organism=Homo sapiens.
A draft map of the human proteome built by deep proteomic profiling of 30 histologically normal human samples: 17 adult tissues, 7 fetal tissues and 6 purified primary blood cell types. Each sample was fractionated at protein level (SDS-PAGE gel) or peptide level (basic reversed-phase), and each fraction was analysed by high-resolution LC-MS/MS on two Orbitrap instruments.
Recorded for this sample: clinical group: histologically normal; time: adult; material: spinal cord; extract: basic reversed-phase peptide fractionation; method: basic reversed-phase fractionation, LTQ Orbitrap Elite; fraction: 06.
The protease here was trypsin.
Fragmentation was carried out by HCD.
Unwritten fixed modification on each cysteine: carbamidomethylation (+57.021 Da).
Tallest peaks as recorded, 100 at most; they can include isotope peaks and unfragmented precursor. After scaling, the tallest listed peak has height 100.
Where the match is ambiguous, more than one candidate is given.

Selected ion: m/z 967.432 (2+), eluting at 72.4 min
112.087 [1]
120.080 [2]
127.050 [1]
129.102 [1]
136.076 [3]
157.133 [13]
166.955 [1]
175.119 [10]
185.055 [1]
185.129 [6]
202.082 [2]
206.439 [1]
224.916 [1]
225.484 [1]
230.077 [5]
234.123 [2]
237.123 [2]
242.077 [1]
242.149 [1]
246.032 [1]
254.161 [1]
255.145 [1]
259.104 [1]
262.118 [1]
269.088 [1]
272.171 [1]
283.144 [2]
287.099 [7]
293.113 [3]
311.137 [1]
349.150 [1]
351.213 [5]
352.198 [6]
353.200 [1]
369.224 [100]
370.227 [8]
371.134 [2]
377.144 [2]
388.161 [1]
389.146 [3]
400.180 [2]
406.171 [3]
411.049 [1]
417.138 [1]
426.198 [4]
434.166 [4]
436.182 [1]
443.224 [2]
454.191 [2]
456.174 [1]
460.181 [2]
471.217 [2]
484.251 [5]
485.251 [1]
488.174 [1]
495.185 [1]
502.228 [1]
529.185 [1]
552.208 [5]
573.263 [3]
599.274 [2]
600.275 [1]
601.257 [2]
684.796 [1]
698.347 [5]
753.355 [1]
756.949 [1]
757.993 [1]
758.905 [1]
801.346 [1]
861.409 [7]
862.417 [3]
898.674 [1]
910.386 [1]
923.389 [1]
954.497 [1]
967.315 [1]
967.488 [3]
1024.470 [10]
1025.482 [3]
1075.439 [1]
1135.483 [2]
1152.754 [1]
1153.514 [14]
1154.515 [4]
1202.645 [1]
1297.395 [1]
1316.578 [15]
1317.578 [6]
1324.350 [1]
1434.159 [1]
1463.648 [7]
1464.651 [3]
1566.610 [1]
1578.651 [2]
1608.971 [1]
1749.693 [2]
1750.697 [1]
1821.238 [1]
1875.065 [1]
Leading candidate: ALGNN[Deamidated]FYEYYVDDPPR
Conf.: 70%
Alternative assignments: ALGN[Deamidated]NFYEYYVDDPPR - 30%
Positional isomers that this scan does not fully resolve.
Source protein: GTP cyclohydrolase 1 feedback regulatory protein (GCHFR, P30047) | Location: 39-54 | Organism: Homo sapiens | Measured neutral mass: 1932.849 Da
Peak annotations, taking the likeliest candidate: imm(R-NH3) = 112.087 | imm(F) = 120.080 | imm(Y) = 136.076 | a2 = 157.133 | y1 = 175.119 | b2 = 185.129 | int. NN[Deamidated]-CO = 202.082 | int. NN[Deamidated] = 230.077 | b3 = 242.149 | y2-H2O = 254.161 | y2-NH3 = 255.145 | y2 = 272.171 | int. FY-CO = 283.144 | int. GNN[Deamidated] = 287.099 | int. YE = 293.113 | int. FY = 311.137 | y3-H2O = 351.213 | y3-NH3 = 352.198 | y3-NH3 13C = 353.200 | y3 = 369.224 | y3 13C = 370.227 | int. NN[Deamidated]F = 377.144 | int. LGNN[Deamidated] = 400.180 | int. GNN[Deamidated]F = 434.166 | a5 = 443.224 | b5-NH3 = 454.191 | int. YEY = 456.174 | b5 = 471.217 | y4 = 484.251 | y4 13C = 485.251 | y5 = 599.274 | y5 13C = 600.275 | b6-NH3 = 601.257 | y6 = 698.347 | y7 = 861.409 | y7 13C = 862.417 | b8 = 910.386 | y8 = 1024.470 | y8 13C = 1025.482 | y9 = 1153.514 | y9 13C = 1154.515 | y10 = 1316.578 | y10 13C = 1317.578 | y11 = 1463.648 | y11 13C = 1464.651